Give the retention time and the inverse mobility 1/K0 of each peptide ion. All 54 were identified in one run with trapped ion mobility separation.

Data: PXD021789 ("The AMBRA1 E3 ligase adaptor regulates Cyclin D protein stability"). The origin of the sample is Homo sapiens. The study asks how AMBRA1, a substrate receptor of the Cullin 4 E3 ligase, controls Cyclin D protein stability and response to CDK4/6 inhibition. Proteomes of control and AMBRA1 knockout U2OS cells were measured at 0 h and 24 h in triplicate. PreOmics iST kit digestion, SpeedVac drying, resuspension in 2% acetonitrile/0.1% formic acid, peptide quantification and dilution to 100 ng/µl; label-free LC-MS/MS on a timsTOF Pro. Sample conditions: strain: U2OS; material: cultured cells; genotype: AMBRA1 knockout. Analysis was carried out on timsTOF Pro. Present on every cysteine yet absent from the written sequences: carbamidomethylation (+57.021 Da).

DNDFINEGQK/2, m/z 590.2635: 9.5 min, 1/K0 0.890
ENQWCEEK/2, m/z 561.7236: 4.4 min, 1/K0 0.885
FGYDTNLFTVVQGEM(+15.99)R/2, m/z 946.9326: 27.1 min, 1/K0 1.126
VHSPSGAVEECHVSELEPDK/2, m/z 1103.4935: 12.3 min, 1/K0 1.210
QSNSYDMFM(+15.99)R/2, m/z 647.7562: 13.8 min, 1/K0 0.932
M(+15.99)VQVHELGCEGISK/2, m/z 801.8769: 11.9 min, 1/K0 1.066
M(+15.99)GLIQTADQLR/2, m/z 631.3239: 16.7 min, 1/K0 0.929
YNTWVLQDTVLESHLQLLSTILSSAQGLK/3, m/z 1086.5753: 43.6 min, 1/K0 1.112
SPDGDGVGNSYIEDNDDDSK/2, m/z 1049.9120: 11.8 min, 1/K0 1.157
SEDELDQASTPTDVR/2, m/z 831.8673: 11.9 min, 1/K0 1.047
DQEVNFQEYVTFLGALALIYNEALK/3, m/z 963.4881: 47.1 min, 1/K0 1.191
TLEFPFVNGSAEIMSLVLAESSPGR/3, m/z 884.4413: 43.3 min, 1/K0 1.094
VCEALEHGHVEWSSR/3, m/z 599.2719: 12.5 min, 1/K0 0.876
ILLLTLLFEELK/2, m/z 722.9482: 45.7 min, 1/K0 1.033
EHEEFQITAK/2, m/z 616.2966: 10.1 min, 1/K0 0.939
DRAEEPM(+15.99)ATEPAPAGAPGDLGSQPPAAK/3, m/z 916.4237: 14.7 min, 1/K0 0.994
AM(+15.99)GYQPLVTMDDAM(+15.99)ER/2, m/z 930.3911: 18.5 min, 1/K0 1.123
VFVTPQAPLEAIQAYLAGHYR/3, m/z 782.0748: 37.4 min, 1/K0 1.027
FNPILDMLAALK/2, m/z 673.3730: 40.6 min, 1/K0 1.008
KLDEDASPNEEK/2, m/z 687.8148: 0.5 min, 1/K0 0.960
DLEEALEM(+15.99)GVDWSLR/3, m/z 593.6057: 32.6 min, 1/K0 0.859
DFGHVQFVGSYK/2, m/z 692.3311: 18.3 min, 1/K0 0.999
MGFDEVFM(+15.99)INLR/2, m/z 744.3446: 30.7 min, 1/K0 1.019
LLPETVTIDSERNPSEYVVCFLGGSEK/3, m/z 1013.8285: 31.4 min, 1/K0 1.060
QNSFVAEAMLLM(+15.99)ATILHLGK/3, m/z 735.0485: 42.0 min, 1/K0 0.990
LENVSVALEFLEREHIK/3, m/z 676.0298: 28.1 min, 1/K0 0.939
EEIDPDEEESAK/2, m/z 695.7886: 7.4 min, 1/K0 0.955
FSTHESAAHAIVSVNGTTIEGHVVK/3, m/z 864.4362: 17.3 min, 1/K0 1.136
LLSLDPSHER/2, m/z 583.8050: 13.1 min, 1/K0 0.941
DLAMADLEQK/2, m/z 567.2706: 15.1 min, 1/K0 0.901
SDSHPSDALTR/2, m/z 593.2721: 1.5 min, 1/K0 0.895
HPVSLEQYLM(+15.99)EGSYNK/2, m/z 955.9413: 20.7 min, 1/K0 1.151
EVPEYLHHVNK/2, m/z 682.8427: 8.8 min, 1/K0 0.984
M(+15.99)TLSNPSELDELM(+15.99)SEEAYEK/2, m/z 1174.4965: 20.7 min, 1/K0 1.244
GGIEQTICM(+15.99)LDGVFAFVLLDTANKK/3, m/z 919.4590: 44.2 min, 1/K0 1.142
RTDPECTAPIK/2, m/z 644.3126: 5.8 min, 1/K0 0.940
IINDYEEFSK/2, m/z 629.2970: 15.0 min, 1/K0 0.938
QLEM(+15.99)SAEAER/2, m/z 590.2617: 3.6 min, 1/K0 0.896
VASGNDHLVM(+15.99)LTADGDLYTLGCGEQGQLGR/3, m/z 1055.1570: 24.5 min, 1/K0 1.248
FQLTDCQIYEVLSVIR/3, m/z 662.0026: 37.8 min, 1/K0 0.912
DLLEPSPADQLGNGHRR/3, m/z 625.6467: 35.2 min, 1/K0 0.899
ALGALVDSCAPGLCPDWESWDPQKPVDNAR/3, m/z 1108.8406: 28.5 min, 1/K0 1.077
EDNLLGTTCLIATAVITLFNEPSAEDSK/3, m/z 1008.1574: 47.0 min, 1/K0 1.195
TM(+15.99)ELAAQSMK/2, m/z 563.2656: 7.4 min, 1/K0 0.899
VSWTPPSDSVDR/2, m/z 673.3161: 15.3 min, 1/K0 0.972
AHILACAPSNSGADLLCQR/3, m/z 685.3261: 18.2 min, 1/K0 0.898
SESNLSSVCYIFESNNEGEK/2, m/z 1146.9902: 23.0 min, 1/K0 1.227
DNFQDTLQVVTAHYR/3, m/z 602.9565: 24.0 min, 1/K0 0.897
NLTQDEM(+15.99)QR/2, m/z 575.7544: 0.4 min, 1/K0 0.876
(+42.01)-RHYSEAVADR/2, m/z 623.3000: 8.6 min, 1/K0 0.920
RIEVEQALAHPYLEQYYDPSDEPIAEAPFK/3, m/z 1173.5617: 27.7 min, 1/K0 1.100
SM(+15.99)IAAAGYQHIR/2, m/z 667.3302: 9.9 min, 1/K0 1.005
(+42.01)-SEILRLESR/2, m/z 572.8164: 42.0 min, 1/K0 0.917
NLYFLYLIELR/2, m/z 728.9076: 38.0 min, 1/K0 1.047